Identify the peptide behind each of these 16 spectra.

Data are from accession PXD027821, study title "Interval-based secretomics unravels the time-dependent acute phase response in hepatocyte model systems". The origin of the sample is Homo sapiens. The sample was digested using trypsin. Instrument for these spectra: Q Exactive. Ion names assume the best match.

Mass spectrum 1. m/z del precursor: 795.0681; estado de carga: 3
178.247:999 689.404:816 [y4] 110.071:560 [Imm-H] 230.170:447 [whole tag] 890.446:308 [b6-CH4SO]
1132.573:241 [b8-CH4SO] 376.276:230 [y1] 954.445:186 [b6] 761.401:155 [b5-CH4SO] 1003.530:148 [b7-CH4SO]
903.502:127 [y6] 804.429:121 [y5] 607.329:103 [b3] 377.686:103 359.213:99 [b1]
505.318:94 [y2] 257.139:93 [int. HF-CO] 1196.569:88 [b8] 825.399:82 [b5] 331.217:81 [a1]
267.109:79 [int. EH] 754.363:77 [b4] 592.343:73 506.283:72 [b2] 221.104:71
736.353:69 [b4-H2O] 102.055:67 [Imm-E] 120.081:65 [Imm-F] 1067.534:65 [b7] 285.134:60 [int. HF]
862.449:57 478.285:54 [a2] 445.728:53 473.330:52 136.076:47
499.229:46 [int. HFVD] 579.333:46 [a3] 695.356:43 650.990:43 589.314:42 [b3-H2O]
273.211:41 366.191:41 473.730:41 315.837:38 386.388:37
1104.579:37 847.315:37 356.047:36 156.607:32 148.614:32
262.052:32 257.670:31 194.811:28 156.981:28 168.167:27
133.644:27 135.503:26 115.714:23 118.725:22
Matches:
  [TMT6plex]-EFTM[Oxidation]AEIEHFVDPSEK[TMT6plex], 0.99
Formula: C101[13C]8H165N21[15N]2O34S
Precursor error: +0.2 ppm
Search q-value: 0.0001
Taxon: Homo sapiens
Precursor neutral mass: 2382.182 Da

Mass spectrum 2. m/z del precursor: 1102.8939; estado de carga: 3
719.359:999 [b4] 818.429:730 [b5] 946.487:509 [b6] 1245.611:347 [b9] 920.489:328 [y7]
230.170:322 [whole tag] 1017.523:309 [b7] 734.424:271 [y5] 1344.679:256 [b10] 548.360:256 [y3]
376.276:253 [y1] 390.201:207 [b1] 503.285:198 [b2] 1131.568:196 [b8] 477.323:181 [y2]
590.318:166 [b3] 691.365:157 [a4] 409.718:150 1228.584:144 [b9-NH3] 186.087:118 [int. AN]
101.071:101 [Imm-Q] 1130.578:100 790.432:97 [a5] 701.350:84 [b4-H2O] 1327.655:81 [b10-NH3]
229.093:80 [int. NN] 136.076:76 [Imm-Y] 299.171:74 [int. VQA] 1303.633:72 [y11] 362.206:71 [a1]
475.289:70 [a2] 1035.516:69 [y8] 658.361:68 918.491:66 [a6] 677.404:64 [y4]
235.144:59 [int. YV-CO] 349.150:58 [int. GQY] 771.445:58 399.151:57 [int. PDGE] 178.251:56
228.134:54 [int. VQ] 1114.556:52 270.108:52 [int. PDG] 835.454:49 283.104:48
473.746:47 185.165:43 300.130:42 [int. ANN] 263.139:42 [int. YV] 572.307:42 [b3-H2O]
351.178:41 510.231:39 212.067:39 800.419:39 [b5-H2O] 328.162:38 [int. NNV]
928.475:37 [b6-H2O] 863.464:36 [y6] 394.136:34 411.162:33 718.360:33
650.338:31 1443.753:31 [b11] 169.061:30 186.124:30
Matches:
  [TMT6plex]-C[Carbamidomethyl]ISEVQANNVVLGQYVGNPDGEGEATK[TMT6plex], 0.99
Formula: C135[13C]8H230N36[15N]2O49S
Precursor error: -0.1 ppm
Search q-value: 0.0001
Taxon: Homo sapiens
Precursor neutral mass: 3305.660 Da

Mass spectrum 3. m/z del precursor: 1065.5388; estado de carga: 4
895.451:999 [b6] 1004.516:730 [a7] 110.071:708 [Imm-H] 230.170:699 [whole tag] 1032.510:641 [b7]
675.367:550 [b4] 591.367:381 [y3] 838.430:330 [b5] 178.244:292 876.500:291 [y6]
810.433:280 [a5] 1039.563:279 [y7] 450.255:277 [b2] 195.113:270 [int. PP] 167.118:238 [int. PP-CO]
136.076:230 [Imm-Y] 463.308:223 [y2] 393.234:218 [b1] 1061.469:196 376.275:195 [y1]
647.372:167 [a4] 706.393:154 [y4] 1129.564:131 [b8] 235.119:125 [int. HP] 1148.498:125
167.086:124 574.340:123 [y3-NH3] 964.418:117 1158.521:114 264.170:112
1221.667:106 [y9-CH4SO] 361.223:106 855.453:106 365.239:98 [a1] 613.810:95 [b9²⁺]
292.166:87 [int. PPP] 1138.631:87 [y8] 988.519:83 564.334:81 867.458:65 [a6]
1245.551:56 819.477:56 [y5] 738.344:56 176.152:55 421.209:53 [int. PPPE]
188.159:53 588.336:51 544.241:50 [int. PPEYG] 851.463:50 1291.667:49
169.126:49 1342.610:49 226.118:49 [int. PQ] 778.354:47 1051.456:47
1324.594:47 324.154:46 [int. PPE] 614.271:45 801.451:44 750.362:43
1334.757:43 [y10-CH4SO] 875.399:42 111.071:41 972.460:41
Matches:
  [TMT6plex]-YGPQYGHPPPPPPPPEYGPHADSPVLM[Oxidation]VYGLDQSK[TMT6plex], 0.90
Formula: C192[13C]8H290N44[15N]2O55S
Precursor error: +0.5 ppm
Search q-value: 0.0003
Taxon: Homo sapiens
Precursor neutral mass: 4258.126 Da

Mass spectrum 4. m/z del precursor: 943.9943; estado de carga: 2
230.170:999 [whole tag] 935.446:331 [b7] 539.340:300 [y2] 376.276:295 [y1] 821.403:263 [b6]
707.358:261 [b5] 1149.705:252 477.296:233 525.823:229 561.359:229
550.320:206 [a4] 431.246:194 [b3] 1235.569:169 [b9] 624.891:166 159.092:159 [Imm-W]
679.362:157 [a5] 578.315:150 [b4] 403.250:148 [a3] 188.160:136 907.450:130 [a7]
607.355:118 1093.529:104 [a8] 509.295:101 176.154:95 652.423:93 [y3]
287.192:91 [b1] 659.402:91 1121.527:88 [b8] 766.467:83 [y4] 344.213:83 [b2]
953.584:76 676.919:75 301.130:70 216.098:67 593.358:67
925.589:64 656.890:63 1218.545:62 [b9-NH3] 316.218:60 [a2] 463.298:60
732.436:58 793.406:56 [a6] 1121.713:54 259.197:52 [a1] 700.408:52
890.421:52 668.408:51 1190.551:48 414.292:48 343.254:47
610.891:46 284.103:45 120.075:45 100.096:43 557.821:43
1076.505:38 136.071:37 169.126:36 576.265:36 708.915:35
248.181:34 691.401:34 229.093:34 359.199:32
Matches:
  [TMT6plex]-GGSFENNWNIYK[TMT6plex], 0.99
Formula: C81[13C]8H129N19[15N]2O24
Precursor error: +0.6 ppm
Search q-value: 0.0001
Taxon: Homo sapiens
Precursor neutral mass: 1885.974 Da

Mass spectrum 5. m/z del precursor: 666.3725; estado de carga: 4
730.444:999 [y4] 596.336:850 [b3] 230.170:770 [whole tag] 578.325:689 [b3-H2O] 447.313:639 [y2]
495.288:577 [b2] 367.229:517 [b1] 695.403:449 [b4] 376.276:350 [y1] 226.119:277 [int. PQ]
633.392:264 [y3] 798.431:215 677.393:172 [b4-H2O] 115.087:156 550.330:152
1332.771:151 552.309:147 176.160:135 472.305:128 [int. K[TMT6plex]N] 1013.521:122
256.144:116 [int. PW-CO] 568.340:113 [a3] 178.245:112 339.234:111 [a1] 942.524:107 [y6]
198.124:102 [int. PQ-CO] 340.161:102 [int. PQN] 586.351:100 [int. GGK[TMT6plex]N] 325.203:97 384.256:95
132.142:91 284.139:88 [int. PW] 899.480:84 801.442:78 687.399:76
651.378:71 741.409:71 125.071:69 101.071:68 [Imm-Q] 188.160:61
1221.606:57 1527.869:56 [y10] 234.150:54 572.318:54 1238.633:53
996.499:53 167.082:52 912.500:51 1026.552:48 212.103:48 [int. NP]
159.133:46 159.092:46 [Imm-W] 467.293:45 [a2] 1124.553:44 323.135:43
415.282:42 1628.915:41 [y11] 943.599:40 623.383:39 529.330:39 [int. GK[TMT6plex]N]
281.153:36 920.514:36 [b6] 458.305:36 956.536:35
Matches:
  [TMT6plex]-HQTVPQNTGGK[TMT6plex]NPDPWAK[TMT6plex], 0.99
Formula: C110[13C]12H191N30[15N]3O33
Precursor error: +0.5 ppm
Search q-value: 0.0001
Taxon: Homo sapiens
Precursor neutral mass: 2661.461 Da

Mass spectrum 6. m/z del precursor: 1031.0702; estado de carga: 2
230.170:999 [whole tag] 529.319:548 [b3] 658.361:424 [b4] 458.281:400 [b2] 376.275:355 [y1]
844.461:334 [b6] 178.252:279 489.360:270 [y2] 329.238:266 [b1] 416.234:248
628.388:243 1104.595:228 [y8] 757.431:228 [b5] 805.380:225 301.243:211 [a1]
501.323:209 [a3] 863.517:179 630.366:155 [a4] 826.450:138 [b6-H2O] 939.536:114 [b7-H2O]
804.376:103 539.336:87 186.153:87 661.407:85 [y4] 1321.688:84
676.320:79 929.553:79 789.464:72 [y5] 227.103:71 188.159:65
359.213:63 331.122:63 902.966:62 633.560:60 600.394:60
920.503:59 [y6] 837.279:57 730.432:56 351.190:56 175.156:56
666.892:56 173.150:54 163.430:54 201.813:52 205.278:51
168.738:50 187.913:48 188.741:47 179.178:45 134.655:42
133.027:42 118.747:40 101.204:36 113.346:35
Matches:
  [TMT6plex]-VEAEVSLPSMQGDLK[TMT6plex], 0.99
Formula: C84[13C]8H155N19[15N]2O29S
Precursor error: +1.4 ppm
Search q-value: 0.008
Taxon: Homo sapiens
Precursor neutral mass: 2060.126 Da

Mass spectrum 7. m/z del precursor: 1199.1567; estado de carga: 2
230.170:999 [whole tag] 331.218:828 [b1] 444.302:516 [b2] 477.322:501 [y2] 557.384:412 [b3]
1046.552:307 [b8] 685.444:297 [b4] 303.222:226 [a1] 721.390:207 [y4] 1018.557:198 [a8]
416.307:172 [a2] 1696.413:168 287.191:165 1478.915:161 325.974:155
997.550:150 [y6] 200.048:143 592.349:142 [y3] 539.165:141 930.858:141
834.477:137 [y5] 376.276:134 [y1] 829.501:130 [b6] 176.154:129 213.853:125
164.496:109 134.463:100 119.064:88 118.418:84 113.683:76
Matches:
  [TMT6plex]-TLLQGSGC[Carbamidomethyl]LAGIYLEDTK[TMT6plex], 0.99
Formula: C100[13C]8H179N23[15N]2O33S
Precursor error: -1.6 ppm
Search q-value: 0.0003
Taxon: Homo sapiens
Precursor neutral mass: 2396.299 Da

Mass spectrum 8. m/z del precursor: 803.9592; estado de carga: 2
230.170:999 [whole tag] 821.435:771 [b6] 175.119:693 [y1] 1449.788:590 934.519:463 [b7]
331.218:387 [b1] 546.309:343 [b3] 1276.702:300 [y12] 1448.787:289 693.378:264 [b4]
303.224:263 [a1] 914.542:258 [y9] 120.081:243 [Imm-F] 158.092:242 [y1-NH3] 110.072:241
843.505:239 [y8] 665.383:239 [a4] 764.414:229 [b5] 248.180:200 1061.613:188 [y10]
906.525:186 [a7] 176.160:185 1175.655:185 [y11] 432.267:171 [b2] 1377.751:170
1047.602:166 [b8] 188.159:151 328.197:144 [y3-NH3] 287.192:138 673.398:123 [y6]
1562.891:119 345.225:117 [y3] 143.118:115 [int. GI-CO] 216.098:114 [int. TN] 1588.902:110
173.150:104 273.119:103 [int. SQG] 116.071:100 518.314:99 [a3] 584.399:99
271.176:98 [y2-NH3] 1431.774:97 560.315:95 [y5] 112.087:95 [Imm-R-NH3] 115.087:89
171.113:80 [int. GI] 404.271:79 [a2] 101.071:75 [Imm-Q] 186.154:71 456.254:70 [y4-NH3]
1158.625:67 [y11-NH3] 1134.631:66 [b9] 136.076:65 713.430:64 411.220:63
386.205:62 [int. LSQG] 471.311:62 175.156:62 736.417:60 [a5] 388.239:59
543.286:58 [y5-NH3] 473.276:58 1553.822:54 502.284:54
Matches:
  [TMT6plex]-TTNFAGILSQGLR, 0.99
Formula: C68[13C]4H120N19[15N]O21
Precursor error: -0.2 ppm
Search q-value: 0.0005
Taxon: Homo sapiens
Precursor neutral mass: 1605.904 Da

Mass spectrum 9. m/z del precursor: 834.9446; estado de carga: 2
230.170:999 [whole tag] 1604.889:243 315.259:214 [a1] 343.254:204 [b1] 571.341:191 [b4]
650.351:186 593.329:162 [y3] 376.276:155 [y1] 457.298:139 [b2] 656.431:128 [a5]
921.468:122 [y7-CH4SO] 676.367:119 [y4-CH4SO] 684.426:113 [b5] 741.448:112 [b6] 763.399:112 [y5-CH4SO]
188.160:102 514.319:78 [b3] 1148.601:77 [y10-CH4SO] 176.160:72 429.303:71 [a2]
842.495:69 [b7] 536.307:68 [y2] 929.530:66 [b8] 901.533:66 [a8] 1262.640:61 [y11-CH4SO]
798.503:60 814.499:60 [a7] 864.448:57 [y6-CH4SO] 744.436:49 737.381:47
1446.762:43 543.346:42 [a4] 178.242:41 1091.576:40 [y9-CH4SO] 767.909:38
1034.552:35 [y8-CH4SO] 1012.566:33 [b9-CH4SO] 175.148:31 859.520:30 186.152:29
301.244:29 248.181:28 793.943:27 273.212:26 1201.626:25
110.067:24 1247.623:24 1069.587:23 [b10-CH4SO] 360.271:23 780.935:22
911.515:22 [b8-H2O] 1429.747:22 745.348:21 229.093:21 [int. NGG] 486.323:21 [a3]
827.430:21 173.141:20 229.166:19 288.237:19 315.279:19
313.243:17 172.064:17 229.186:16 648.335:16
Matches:
  [TMT6plex]-LNGGLGTSM[Oxidation]GC[Carbamidomethyl]K[TMT6plex], 0.99
Formula: C63[13C]8H123N17[15N]2O22S2
Precursor error: +0.4 ppm
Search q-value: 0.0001
Taxon: Homo sapiens
Precursor neutral mass: 1667.875 Da

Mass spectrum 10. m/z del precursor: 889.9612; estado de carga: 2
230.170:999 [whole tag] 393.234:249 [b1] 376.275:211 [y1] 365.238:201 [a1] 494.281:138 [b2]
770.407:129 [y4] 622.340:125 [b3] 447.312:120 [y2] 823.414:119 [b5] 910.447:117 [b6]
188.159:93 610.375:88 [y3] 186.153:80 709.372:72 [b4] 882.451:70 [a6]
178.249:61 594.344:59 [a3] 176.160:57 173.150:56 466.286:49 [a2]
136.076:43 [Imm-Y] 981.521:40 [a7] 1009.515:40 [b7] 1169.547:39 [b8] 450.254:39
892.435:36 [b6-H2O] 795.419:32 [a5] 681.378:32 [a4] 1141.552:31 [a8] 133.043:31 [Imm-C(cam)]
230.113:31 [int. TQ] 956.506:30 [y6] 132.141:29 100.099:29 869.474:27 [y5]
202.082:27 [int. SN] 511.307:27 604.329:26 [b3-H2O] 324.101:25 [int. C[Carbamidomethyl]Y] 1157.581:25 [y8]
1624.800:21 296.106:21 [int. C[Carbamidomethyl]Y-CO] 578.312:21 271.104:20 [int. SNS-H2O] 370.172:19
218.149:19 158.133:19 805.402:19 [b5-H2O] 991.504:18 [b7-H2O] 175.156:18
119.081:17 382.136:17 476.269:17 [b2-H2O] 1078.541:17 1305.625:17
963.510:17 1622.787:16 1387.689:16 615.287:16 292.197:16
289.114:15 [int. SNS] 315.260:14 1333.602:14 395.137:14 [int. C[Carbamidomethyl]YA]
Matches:
  [TMT6plex]-YTQSNSVC[Carbamidomethyl]YAK[TMT6plex], 0.99
Formula: C72[13C]8H125N17[15N]2O24S
Precursor error: +0.2 ppm
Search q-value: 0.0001
Taxon: Homo sapiens
Precursor neutral mass: 1777.908 Da

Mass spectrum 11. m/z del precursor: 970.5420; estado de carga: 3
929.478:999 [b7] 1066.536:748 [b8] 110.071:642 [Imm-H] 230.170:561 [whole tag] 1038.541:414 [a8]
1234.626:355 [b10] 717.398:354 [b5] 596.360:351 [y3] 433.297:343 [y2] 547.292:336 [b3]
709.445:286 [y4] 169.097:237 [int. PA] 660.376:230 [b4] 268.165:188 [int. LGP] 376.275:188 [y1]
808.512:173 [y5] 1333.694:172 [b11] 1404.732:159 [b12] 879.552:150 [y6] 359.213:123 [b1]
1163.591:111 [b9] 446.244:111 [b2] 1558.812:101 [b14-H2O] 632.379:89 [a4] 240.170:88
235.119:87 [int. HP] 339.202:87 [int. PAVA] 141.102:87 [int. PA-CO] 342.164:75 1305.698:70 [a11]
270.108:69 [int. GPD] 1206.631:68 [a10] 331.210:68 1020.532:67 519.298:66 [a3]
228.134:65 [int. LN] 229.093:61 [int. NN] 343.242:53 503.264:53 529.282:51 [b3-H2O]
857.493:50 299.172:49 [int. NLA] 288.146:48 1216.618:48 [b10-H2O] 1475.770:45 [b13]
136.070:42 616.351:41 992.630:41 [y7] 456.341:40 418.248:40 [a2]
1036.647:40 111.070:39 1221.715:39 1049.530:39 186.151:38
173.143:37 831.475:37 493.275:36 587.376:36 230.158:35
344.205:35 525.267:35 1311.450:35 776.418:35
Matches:
  [TMT6plex]-ESTLGPDHPAVAATLNNLAVLYGK[TMT6plex], 0.99
Formula: C125[13C]8H215N31[15N]2O39
Precursor error: -0.8 ppm
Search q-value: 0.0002
Taxon: Homo sapiens
Precursor neutral mass: 2908.604 Da

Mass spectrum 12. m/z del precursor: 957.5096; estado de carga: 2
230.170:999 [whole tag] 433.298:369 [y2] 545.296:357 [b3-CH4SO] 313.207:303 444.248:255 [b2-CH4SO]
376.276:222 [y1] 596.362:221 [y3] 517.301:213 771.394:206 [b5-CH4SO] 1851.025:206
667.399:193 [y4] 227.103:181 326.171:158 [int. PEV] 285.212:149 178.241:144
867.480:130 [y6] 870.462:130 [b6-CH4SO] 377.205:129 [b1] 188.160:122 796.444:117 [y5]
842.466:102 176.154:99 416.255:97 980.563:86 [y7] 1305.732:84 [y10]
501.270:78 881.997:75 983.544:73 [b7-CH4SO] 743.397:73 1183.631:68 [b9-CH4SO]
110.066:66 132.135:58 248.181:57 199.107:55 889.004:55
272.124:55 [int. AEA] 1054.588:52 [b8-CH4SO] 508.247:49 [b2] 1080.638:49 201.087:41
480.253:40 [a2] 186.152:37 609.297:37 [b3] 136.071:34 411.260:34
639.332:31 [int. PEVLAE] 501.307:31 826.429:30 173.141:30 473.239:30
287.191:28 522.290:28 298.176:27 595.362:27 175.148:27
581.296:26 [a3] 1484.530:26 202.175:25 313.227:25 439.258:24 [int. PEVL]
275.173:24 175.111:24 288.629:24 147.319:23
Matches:
  [TMT6plex]-M[Oxidation]MTPEVLAEAYGK[TMT6plex], 0.98
Formula: C79[13C]8H142N16[15N]2O25S2
Precursor error: +0.1 ppm
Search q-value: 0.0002
Taxon: Homo sapiens
Precursor neutral mass: 1913.005 Da

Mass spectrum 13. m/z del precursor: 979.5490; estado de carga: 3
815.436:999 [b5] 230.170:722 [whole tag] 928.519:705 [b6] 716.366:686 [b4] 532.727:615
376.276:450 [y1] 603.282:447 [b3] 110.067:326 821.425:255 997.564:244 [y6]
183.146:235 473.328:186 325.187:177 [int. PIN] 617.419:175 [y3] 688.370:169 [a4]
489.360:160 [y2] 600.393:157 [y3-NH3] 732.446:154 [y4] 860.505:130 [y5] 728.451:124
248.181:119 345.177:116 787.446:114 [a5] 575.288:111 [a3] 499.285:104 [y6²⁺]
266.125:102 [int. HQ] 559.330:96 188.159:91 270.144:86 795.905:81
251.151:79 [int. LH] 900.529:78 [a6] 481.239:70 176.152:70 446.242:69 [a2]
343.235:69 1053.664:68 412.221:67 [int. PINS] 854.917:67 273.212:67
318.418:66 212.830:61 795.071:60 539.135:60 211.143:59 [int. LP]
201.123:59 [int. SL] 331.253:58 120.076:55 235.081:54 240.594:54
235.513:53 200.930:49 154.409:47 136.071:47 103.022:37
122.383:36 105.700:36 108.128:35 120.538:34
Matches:
  [TMT6plex]-DEELVLPINSSLSVTLHQDQLK[TMT6plex], 0.90
Formula: C124[13C]8H220N30[15N]2O42
Precursor error: -0.7 ppm
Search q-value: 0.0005
Taxon: Homo sapiens
Precursor neutral mass: 2935.625 Da

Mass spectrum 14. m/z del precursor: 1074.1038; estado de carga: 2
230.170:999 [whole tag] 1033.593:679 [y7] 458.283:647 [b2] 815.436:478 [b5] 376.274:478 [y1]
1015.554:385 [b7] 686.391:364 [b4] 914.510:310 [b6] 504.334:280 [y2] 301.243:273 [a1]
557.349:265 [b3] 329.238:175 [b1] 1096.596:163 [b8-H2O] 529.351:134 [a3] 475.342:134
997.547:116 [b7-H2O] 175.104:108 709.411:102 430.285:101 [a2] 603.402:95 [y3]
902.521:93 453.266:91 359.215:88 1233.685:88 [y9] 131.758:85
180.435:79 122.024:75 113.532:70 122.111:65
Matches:
  [TMT6plex]-VEVEEVTVPEGFVQK[TMT6plex], 0.99
Formula: C92[13C]8H161N19[15N]2O30
Precursor error: +0.1 ppm
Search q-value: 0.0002
Taxon: Homo sapiens
Precursor neutral mass: 2146.193 Da

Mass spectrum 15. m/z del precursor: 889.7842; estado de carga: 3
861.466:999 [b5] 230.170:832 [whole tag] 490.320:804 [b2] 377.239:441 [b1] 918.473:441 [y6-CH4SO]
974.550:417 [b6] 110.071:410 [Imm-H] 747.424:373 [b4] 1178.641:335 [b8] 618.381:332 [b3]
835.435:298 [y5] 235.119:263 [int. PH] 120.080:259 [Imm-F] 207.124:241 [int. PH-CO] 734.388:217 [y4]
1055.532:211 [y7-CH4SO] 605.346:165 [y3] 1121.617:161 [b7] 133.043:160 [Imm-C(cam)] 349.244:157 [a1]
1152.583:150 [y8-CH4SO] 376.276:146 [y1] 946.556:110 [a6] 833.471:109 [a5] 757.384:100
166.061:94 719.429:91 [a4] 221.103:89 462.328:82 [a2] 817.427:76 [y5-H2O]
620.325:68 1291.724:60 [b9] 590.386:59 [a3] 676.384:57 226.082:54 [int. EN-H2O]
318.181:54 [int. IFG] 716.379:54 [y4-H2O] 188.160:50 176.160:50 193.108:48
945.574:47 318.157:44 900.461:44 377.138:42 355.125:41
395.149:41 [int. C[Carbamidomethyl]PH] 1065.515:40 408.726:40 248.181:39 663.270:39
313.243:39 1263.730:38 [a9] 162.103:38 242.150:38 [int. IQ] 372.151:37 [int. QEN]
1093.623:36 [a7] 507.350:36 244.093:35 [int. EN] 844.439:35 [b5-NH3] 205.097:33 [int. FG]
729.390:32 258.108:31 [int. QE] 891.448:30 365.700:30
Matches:
  [TMT6plex]-FIQENIFGIC[Carbamidomethyl]PHM[Oxidation]TEDNK[TMT6plex], 0.99
Formula: C112[13C]8H185N27[15N]2O35S2
Precursor error: +2.6 ppm
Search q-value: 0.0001
Taxon: Homo sapiens
Precursor neutral mass: 2666.331 Da

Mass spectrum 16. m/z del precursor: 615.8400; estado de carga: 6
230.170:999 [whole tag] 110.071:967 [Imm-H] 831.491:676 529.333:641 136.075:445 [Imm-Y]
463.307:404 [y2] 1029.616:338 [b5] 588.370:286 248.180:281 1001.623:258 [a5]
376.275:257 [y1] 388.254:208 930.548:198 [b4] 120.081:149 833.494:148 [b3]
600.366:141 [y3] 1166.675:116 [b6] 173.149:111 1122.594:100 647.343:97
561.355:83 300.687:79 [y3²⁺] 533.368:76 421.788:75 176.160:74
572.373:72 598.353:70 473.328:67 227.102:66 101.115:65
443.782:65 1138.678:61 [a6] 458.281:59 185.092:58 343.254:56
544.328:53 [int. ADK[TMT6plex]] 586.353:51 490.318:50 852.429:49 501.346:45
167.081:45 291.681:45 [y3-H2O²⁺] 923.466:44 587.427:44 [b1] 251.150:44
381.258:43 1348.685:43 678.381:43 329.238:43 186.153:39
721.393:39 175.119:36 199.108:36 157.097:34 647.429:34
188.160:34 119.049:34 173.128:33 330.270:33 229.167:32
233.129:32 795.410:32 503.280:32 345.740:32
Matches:
  [TMT6plex]-K[TMT6plex]MDPVHYPSLADK[TMT6plex]YESALEDLHSK[TMT6plex], 0.90
Formula: C155[13C]16H269N35[15N]4O48S
Precursor error: +0.5 ppm
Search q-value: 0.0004
Taxon: Homo sapiens
Precursor neutral mass: 3688.996 Da